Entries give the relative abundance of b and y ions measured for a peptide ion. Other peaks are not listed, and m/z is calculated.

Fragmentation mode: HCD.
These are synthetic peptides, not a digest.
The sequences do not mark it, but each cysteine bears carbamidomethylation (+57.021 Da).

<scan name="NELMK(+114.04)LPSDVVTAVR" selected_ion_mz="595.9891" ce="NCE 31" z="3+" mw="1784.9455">
<peak_mz>175.119 244.093 274.187 345.224 357.177 446.272 472.264 528.806 545.341 644.409 649.875 715.395 730.355 759.436 771.937 836.459 843.439 846.468 943.521 1056.605 1142.551 1298.743</peak_mz>
<rel_int>90 420 30 90 300 420 290 60 470 170 110 130 60 160 60 40 90 200 1000 190 30 20</rel_int>
<ion>"y1" "b2" "y2" "y3" "b3" "y4" "y9^2" "y10^2" "y5" "y6" "y11^2" "y12^2" "b5" "y7" "y13^2" "y14^2" "b6" "y8" "y9" "y10" "b9" "y11"</ion>
</scan>

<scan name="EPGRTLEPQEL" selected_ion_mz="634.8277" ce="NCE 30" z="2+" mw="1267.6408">
<peak_mz>132.102 261.145 389.203 440.730 486.256 504.759 569.280 615.298 654.357 783.400 880.452 1008.511 1042.553 1137.553</peak_mz>
<rel_int>189 108 54 54 946 135 162 27 243 1000 54 351 54 81</rel_int>
<ion>"y1" "y2" "y3" "b8^2" "y4" "b9^2" "b10^2" "y5" "b6" "b7" "b8" "b9" "y9" "b10"</ion>
</scan>

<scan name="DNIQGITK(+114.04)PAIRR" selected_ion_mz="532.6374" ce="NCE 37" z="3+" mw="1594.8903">
<peak_mz>175.119 230.077 306.701 343.161 427.770 478.293 534.835 563.346 612.394 627.375 683.917</peak_mz>
<rel_int>350 710 40 120 70 150 100 1000 150 580 190</rel_int>
<ion>"y1" "b2" "y5^2" "b3" "y6^2" "y7^2" "y8^2" "y9^2" "y5" "y10^2" "y11^2"</ion>
</scan>

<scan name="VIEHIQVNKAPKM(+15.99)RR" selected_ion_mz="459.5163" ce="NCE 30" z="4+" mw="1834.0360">
<peak_mz>175.119 213.160 339.531 352.205 360.706 372.554 387.724 415.240 451.771 452.935 453.270 479.261 498.621 508.793 541.635 558.327 579.330 592.345 622.356 678.898 679.401 703.403 720.404 747.428 811.949 819.472</peak_mz>
<rel_int>70 140 10 80 30 10 100 10 80 50 40 40 620 210 1000 360 850 30 350 410 280 20 50 70 20 10</rel_int>
<ion>"y1" "b2" "y8^3" "y5^2" "b6^2" "y9^3" "y6^2" "y10^3" "y7^2" "y11^3" "b12^3" "b4" "y12^3" "y8^2" "y13^3" "y9^2" "y14^3" "b5" "y10^2" "y11^2" "b12^2" "y5" "b6" "y12^2" "y13^2" "b7"</ion>
</scan>

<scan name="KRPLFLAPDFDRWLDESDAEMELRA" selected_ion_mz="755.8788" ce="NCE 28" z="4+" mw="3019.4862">
<peak_mz>246.156 285.203 310.165 359.240 378.250 413.769 462.295 488.283 619.323 642.409 667.351 732.328 734.704 748.366 758.383 801.397 819.403 826.530 878.488 918.415 934.430 936.002 991.949 1000.523 1021.462 1049.463 1097.989 1101.553 1133.508 1137.071 1201.592</peak_mz>
<rel_int>70 90 80 190 210 500 40 260 550 60 60 360 100 310 70 70 230 620 100 50 130 120 180 150 90 100 1000 390 110 110 140</rel_int>
<ion>"y2" "b2" "y5^2" "y3" "b6^2" "b7^2" "b8^2" "y4" "y5" "b5" "b16^3" "y18^3" "b18^3" "y6" "b19^3" "b20^3" "y7" "b7" "b14^2" "y15^2" "y8" "b15^2" "y16^2" "b16^2" "y9" "y17^2" "y18^2" "b18^2" "y19^2" "b19^2" "b20^2"</ion>
</scan>

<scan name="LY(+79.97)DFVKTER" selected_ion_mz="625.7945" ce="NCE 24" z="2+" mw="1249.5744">
<peak_mz>175.119 304.162 357.121 390.224 405.209 447.738 472.148 533.304 569.252 619.216 632.373 718.285 779.441 846.380 894.468 947.427 1076.470 1137.498</peak_mz>
<rel_int>280 90 450 20 470 190 560 1000 610 560 450 380 370 50 570 50 160 80</rel_int>
<ion>"y1" "y2" "b2" "y6^2" "y3" "y7^2" "b3" "y4" "y8^2" "b4" "y5" "b5" "y6" "b6" "y7" "b7" "b8" "y8"</ion>
</scan>

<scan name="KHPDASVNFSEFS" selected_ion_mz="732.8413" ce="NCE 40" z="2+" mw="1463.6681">
<peak_mz>106.050 253.118 266.161 368.193 425.214 478.241 498.749 549.278 636.310 735.378 849.421 996.490 1083.522 1212.564</peak_mz>
<rel_int>239 1000 909 102 205 148 57 148 307 352 705 136 91 136</rel_int>
<ion>"y1" "y2" "b2" "b7^2" "b8^2" "b4" "b9^2" "b5" "b6" "b7" "b8" "b9" "b10" "b11"</ion>
</scan>

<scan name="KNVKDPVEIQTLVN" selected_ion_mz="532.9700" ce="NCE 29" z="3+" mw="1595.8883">
<peak_mz>133.061 232.129 243.145 342.214 455.753 470.309 512.295 576.325 585.336 626.848 682.388 683.390 732.925 781.457 910.499 1023.583 1151.642</peak_mz>
<rel_int>1000 220 10 40 20 20 60 150 40 400 20 200 80 40 40 40 20</rel_int>
<ion>"y1" "y2" "b2" "b3" "b8^2" "b4" "b9^2" "b10^2" "b5" "b11^2" "b6" "b12^2" "b13^2" "b7" "b8" "b9" "b10"</ion>
</scan>

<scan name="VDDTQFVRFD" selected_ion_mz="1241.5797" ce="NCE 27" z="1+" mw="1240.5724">
<peak_mz>431.177 437.214 559.236 683.351 706.304 805.373 912.457 961.474 1027.484 1108.542</peak_mz>
<rel_int>30 30 50 40 90 40 1000 160 780 250</rel_int>
<ion>"b4" "y3" "b5" "y5" "b6" "b7" "y7" "b8" "y8" "b9"</ion>
</scan>